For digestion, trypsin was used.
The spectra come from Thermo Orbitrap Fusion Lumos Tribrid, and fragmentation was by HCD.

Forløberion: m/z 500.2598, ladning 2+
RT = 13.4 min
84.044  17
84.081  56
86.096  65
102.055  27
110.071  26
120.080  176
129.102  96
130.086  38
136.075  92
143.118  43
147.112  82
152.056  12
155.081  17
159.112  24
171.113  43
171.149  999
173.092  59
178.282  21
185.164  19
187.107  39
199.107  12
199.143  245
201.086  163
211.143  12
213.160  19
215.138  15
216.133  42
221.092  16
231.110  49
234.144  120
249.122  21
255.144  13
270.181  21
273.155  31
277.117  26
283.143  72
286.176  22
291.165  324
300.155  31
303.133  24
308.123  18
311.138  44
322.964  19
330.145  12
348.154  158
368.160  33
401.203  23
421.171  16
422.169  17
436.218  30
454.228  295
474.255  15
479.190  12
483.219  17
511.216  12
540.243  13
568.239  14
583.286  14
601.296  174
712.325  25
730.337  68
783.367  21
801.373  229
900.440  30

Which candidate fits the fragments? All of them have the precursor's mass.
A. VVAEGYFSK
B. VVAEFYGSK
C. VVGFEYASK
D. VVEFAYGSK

Candidate B.

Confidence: near certain, 99%
Peak identities: 84.044 = imm. E-H2O, 84.081 = imm. K-NH3, 102.055 = imm. E, 120.080 = imm. F, 129.102 = y1-H2O, 130.086 = y1-NH3, 136.075 = imm. Y, 143.118 = int VA-CO, 147.112 = y1, 171.113 = int VA, 171.149 = a2, 173.092 = int AE-CO, 199.143 = b2, 201.086 = int AE, 216.133 = y2-H2O, 221.092 = int YG, 234.144 = y2, 249.122 = int EF-CO, 270.181 = b3, 273.155 = y3-H2O, 277.117 = int EF, 283.143 = int FY-CO, 291.165 = y3, 300.155 = int VAE, 308.123 = int YGS, 311.138 = int FY, 330.145 = int AEF-H2O, 348.154 = int AEF, 368.160 = int FYG, 436.218 = y4-H2O, 454.228 = y4, 511.216 = int AEFY, 583.286 = y5-H2O, 601.296 = y5, 712.325 = y6-H2O, 730.337 = y6, 783.367 = y7-H2O, 801.373 = y7, 900.440 = y8